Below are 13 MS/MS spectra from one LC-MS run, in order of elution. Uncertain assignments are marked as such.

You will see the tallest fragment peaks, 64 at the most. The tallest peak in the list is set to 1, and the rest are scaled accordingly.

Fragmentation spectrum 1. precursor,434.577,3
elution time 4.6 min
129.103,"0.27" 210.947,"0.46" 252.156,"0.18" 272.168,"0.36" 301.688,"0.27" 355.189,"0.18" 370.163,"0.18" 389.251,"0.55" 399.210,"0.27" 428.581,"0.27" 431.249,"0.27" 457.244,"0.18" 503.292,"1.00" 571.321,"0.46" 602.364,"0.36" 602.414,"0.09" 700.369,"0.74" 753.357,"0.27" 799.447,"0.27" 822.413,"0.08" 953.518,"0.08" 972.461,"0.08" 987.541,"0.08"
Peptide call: SVREVEVNGGKK
Probability: 90%
PTMs: none | Elemental formula: C54H96N18O19 | Monoisotopic mass: 1300.7099 Da
Assignments: 129.10 y1-H2O, 252.16 y5(2+), 301.69 y6(2+), 389.25 y4, 428.58 p-H2O(3+), 457.24 b8(2+), 503.29 y5, 571.32 b5, 602.36 y6, 700.37 b6, 799.45 b7

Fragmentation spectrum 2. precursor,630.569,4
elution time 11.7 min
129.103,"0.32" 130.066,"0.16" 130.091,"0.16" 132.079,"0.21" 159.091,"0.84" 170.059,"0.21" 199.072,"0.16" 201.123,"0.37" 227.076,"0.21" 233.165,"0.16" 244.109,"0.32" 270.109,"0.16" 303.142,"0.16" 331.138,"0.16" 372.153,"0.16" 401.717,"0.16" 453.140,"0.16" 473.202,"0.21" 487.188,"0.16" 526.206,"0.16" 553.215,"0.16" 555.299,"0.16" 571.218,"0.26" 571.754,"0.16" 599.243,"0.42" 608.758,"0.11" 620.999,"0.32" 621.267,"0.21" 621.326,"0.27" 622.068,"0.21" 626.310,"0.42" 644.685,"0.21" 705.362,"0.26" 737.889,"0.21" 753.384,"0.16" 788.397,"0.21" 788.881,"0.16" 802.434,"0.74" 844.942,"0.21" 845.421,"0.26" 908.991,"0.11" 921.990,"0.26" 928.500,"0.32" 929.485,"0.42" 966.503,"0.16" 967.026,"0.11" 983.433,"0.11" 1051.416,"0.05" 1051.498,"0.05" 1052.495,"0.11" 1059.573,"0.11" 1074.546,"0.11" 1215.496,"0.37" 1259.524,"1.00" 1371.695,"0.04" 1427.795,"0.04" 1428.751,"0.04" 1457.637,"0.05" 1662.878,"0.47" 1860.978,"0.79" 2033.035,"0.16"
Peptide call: WGQDTAPTPHEQLQKPVETTQK
Probability: 90%
PTMs: none | Elemental formula: C110H171N31O37 | Monoisotopic mass: 2518.2452 Da
Assignments: 129.10 y1-H2O, 159.09 imm(W), 244.11 b2, 401.72 y7(2+), 487.19 b4, 571.22 b5-NH3, 621.00 y16(3+), 626.31 p-NH3(4+), 644.69 y17(3+), 802.43 y7, 921.99 y16-H2O(2+), 966.50 y17(2+), 1074.55 y19(2+), 1428.75 y12, 1662.88 y14, 1860.98 y16, 2033.04 y18

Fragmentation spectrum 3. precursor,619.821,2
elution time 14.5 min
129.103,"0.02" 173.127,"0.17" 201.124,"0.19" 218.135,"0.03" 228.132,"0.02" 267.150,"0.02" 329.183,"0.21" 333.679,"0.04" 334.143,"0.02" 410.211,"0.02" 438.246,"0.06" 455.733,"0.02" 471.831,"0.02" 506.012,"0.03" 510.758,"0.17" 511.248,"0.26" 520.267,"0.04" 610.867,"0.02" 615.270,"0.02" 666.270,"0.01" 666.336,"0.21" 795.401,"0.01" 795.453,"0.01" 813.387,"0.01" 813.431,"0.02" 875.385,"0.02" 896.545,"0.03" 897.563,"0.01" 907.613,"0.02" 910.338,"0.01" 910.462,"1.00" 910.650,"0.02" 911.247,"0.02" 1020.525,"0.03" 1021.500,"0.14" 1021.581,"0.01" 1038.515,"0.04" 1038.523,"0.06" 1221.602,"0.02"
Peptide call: TVQPFPMGPHK
Probability: 90%
PTMs: none | Elemental formula: C57H87N15O14S | Monoisotopic mass: 1237.6278 Da
Assignments: 129.10 y1-H2O, 173.13 a2, 201.12 b2, 267.15 y2-NH3, 329.18 b3, 333.68 y6(2+), 438.25 y4, 455.73 y8(2+), 511.25 y9-NH3(2+), 666.34 y6, 910.46 y8, 1021.50 y9-NH3, 1038.52 y9

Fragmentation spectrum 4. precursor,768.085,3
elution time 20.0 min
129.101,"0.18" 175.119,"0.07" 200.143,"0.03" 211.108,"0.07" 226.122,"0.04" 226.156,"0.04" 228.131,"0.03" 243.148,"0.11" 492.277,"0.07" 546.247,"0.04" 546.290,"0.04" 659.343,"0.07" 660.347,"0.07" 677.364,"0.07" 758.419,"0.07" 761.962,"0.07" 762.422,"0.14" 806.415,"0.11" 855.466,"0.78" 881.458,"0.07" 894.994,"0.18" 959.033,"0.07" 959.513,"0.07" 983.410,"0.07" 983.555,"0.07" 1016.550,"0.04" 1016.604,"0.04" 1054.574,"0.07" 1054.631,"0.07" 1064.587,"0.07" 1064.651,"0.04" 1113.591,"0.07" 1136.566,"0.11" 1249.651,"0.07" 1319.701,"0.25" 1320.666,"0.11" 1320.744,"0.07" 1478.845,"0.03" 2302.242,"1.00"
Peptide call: GTLNKYESIELAKPVLQQDR
Probability: 90%
PTMs: none | Elemental formula: C101H168N28O33 | Monoisotopic mass: 2301.2329 Da
Assignments: 175.12 y1, 226.16 int. KP, 243.15 int. NK, 492.28 y8(2+), 659.34 y5, 660.35 b12(2+), 677.36 b6, 758.42 y6, 762.42 p-NH3(3+), 806.42 b7, 855.47 y7, 894.99 y15(2+), 959.03 y16(2+), 983.56 y8, 1064.59 b19(2+), 1319.70 b12, 1478.85 y13-H2O, 2302.24 p

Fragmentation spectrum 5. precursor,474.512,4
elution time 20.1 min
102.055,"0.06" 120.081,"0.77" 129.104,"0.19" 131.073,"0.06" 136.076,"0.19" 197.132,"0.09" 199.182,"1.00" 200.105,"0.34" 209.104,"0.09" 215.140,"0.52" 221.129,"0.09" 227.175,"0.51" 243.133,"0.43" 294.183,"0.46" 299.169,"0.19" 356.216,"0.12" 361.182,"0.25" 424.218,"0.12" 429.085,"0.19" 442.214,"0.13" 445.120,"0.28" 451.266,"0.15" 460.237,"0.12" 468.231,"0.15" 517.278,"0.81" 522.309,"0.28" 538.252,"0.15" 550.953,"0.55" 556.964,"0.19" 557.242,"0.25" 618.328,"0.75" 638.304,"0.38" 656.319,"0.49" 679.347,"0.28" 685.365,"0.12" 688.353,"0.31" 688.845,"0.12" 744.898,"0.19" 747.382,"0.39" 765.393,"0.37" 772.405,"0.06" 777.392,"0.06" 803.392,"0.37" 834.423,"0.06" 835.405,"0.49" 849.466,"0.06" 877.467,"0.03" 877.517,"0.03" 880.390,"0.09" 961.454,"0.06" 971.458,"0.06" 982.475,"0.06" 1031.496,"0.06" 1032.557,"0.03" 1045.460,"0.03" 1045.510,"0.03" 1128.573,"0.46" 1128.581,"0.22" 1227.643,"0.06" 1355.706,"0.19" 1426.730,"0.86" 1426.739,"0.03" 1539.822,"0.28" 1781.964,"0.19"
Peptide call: LLEIAQVPKEHVEDFK
Probability: 99%
PTMs: none | Elemental formula: C87H139N21O26 | Monoisotopic mass: 1894.0200 Da
Assignments: 102.06 imm(E), 120.08 imm(F), 129.10 y1-H2O, 199.18 a2, 227.18 b2, 294.18 y2, 356.22 b3, 538.25 y4, 556.96 y14(3+), 1031.50 y8, 1128.57 y9, 1227.64 y10, 1355.71 y11, 1426.73 y12, 1539.82 y13, 1781.96 y15

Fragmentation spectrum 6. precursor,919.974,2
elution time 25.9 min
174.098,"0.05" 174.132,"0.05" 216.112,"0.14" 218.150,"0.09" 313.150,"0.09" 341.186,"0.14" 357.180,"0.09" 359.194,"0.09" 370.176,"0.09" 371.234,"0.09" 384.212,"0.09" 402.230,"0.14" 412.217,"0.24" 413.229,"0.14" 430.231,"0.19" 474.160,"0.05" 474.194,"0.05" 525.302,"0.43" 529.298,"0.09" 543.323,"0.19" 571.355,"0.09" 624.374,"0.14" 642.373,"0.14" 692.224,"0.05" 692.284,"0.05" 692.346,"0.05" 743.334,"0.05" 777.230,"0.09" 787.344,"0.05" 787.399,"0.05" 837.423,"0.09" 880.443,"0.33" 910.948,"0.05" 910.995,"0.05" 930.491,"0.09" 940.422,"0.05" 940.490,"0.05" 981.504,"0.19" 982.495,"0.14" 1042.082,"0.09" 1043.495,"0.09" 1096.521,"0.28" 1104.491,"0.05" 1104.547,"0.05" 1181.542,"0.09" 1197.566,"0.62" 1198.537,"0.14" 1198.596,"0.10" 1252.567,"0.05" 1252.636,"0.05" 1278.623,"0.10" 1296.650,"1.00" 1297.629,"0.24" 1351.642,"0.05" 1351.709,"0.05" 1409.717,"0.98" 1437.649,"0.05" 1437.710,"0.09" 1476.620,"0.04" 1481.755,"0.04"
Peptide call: ATGTVIVTDTGEFESIAK
Probability: 90%
PTMs: none | Elemental formula: C80H131N19O30 | Monoisotopic mass: 1837.9309 Da
Assignments: 218.15 y2, 313.15 b4-H2O, 359.19 int. TGTV, 412.22 b5-H2O, 430.23 b5, 525.30 b6-H2O, 529.30 y5-H2O, 543.32 b6, 624.37 b7-H2O, 880.44 y8, 981.50 y9, 1096.52 y10, 1197.57 y11, 1278.62 y12-H2O, 1296.65 y12, 1409.72 y13

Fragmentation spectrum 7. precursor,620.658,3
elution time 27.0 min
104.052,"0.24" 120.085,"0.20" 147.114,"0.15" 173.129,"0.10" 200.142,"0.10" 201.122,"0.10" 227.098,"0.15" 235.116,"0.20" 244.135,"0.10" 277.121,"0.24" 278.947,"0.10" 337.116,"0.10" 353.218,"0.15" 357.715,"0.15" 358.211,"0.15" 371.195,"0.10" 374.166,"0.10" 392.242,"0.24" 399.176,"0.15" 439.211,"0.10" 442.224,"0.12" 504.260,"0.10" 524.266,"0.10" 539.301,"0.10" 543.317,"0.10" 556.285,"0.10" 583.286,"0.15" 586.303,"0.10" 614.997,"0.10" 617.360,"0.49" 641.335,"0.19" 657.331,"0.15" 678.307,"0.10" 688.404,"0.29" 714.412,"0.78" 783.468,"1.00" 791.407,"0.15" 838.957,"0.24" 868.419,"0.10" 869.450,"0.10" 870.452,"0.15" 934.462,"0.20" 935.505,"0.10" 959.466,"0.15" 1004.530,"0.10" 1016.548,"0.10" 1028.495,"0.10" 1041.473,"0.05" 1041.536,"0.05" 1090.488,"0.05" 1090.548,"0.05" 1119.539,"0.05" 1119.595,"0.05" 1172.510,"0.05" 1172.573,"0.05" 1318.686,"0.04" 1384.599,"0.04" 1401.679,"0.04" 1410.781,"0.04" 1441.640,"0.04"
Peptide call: GISINGEVGVDMASLQAAK
Probability: 90%
PTMs: none | Elemental formula: C78H134N22O28S | Monoisotopic mass: 1858.9459 Da
Assignments: 104.05 imm(M), 147.11 y1, 200.14 y2-H2O, 201.12 y2-NH3, 353.22 b4-H2O, 371.20 int. VGVD, 586.30 y12-H2O(2+), 615.00 p-NH3(3+), 617.36 y6, 688.40 y7, 934.46 y9, 1041.54 b11, 1090.55 y11, 1172.57 b12, 1318.69 y13

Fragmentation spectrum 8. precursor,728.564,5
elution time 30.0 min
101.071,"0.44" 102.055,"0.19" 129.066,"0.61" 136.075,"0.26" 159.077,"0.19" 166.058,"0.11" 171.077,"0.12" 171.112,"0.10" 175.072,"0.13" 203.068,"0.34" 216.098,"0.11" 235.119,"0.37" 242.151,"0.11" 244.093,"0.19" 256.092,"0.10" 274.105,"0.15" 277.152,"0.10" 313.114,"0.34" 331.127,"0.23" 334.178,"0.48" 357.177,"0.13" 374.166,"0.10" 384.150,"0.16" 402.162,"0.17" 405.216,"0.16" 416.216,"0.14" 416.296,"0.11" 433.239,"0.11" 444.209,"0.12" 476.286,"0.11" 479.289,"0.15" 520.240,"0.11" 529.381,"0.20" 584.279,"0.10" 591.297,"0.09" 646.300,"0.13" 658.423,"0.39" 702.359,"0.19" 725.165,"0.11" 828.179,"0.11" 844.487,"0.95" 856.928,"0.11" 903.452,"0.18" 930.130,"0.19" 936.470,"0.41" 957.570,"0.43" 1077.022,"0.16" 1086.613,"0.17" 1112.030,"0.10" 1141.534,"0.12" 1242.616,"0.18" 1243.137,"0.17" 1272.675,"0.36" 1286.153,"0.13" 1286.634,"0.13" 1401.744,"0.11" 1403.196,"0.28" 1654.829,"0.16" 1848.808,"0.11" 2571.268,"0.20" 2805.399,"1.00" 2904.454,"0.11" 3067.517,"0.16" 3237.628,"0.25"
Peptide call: GASDAGLYVPHSPNRFPGWDIEGEELDAELLRK
Probability: 99%
PTMs: none | Elemental formula: C162H244N44O52 | Monoisotopic mass: 3637.7801 Da
Assignments: 101.07 a2, 102.06 imm(E), 129.07 b2, 136.08 imm(Y), 159.08 int. AS, 171.11 int. GL, 175.07 int. SD-CO, 203.07 int. SD, 216.10 b3, 235.12 int. PH, 242.15 int. AGL, 244.09 int. DAG, 256.09 int. ASD-H2O, 274.11 int. ASD, 277.15 int. LY, 313.11 b4-H2O, 331.13 b4, 334.18 int. GLY, 357.18 int. DAGL, 374.17 a5, 384.15 b5-H2O, 402.16 b5, 405.22 int. AGLY, 416.30 y3, 479.29 y8(2+), 529.38 y4, 658.42 y5, 725.17 p-NH3(5+), 844.49 y7, 903.45 y23(3+), 957.57 y8, 1086.61 y9, 1242.62 y21(2+), 1272.68 y11, 1286.15 y22(2+), 1403.20 y24(2+), 1654.83 y29(2+), 2571.27 y22, 2805.40 y24, 2904.45 y25, 3067.52 y26, 3237.63 y28

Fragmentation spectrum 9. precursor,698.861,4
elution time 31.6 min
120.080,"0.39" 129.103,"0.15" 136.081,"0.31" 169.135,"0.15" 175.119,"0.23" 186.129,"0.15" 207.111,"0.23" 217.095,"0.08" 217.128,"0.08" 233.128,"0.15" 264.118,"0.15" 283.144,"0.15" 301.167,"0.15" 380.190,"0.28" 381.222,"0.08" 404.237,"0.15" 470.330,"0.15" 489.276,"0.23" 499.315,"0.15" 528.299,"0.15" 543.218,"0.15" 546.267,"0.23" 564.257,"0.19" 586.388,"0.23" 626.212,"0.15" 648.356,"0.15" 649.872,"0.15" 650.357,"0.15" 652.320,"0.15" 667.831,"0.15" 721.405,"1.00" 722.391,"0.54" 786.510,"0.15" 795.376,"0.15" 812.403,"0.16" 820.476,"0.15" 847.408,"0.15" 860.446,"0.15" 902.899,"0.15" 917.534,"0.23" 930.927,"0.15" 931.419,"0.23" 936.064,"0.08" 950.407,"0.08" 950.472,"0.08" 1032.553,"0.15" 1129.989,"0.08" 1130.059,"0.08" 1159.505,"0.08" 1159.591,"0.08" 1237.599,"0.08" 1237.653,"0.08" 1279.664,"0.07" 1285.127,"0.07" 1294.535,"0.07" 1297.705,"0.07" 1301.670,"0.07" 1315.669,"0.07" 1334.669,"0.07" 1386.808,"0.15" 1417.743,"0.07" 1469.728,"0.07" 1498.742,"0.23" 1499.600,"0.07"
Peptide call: YTADLKPWNFPYPPANPVAAQIYR
Probability: 90%
PTMs: none | Elemental formula: C134H190N32O34 | Monoisotopic mass: 2791.4122 Da
Assignments: 120.08 imm(F), 175.12 y1, 564.26 b5, 650.36 y5, 721.41 y6, 820.48 y7, 917.53 y8, 1279.66 y12-NH3, 1315.67 b11-H2O

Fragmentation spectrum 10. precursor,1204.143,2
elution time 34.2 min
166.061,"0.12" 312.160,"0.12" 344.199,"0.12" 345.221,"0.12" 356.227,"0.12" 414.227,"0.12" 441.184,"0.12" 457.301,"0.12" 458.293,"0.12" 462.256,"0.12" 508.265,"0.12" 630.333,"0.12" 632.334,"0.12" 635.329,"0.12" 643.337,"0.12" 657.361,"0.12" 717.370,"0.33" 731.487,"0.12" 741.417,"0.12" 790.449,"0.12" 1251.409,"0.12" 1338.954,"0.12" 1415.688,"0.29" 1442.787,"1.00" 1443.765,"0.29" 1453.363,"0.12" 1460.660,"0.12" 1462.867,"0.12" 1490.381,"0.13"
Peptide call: LASNVSFVFPESTVIVSPALDSK
Probability: 60%
Assignments: 344.20 int. VFP, 462.26 y4, 717.37 y7, 1442.79 y14

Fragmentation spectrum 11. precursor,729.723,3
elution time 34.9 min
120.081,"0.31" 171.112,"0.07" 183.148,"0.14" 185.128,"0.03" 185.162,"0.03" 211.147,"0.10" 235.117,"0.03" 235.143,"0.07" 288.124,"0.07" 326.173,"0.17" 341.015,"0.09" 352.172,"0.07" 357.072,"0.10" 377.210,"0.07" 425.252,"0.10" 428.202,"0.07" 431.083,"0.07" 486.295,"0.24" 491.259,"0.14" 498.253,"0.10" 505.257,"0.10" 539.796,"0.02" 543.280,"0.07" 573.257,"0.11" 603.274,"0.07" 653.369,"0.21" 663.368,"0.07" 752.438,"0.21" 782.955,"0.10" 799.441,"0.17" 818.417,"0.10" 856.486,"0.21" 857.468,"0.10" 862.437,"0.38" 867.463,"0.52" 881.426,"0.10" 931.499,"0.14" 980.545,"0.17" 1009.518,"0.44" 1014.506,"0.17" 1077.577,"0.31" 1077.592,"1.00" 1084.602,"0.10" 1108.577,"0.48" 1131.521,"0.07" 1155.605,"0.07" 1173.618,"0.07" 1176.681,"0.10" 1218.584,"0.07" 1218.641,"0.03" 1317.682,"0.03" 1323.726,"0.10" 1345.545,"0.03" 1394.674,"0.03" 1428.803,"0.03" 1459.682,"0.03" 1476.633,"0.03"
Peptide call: VYGANVDVLTADIGDVVPIEK
Probability: 90%
PTMs: none | Elemental formula: C98H159N23O33 | Monoisotopic mass: 2186.1471 Da
Assignments: 235.14 a2, 486.30 y4, 799.44 y7, 818.42 b8, 856.49 y8, 931.50 b9, 1014.51 b10-H2O, 1084.60 y10, 1155.61 y11, 1218.58 b12
Apparently also in the isolation window: VQHPSLAEFVPLDVYLTTR, 3+, precursor 729.06. Ions: 653.37 y5, 752.44 y6, 867.46 y7, 980.55 y8, 1009.52 b9

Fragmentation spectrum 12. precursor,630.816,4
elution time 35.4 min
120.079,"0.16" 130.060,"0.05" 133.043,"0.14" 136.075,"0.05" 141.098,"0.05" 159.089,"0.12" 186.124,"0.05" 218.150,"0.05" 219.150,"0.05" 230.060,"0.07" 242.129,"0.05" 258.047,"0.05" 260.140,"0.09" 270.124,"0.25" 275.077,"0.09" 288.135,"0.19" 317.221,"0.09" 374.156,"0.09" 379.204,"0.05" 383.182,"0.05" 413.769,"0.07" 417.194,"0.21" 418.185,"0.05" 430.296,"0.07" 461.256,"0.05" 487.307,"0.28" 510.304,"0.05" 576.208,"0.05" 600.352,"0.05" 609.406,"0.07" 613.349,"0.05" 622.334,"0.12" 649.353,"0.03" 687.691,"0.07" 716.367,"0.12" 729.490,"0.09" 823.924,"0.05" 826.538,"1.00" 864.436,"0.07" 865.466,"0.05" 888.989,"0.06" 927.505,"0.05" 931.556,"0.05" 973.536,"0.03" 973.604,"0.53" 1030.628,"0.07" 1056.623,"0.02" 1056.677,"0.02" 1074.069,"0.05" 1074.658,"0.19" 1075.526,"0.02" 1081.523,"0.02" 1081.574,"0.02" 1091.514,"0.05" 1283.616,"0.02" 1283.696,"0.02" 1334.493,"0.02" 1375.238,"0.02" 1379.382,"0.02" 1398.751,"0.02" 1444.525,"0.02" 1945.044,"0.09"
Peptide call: C[Carbamidomethyl]NVSDPADVEKTVLQIEKDFGR
Probability: 90%
PTMs: carbamidomethylation on C1 | Elemental formula: C107H174N30O38S | Monoisotopic mass: 2519.2326 Da
Assignments: 120.08 imm(F), 133.04 a1, 275.08 b2, 374.16 b3, 379.20 y3, 576.21 b5, 622.33 y5, 716.37 y19(3+), 888.99 y15(2+), 1074.07 y19(2+), 1945.04 y17

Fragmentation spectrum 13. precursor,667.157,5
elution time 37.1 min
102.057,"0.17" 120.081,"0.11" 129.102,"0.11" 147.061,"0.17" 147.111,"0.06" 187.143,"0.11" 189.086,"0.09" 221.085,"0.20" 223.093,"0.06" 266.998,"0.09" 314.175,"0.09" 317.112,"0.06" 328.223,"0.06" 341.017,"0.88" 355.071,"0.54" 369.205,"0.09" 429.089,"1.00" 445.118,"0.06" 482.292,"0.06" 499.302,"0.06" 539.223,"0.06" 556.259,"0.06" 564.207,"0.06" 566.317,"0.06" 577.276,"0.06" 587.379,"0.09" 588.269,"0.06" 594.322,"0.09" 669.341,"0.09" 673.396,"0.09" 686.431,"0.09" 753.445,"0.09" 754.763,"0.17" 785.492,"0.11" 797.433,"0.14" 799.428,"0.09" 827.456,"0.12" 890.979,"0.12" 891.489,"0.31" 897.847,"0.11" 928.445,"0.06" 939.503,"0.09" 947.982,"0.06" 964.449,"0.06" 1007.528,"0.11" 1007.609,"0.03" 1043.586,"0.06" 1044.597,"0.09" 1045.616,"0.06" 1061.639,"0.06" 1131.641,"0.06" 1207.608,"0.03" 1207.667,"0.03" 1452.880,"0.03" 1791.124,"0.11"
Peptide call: VPASLLDTPLDTSLKPNDPDAQEEVVDLVLK
Probability: 60%
Assignments: 129.10 y1-H2O, 147.11 y1, 587.38 y5, 686.43 y6, 785.49 y7, 797.43 b8, 939.50 b18(2+), 1043.59 y9

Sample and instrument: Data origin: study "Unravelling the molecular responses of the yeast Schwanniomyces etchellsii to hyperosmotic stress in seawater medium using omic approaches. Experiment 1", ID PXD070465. Sample details: organism: Schwanniomyces etchellsii; strain: CECT 11406; material: yeast cells. Proteins were digested with trypsin. The mass spectrometer was TripleTOF 6600+.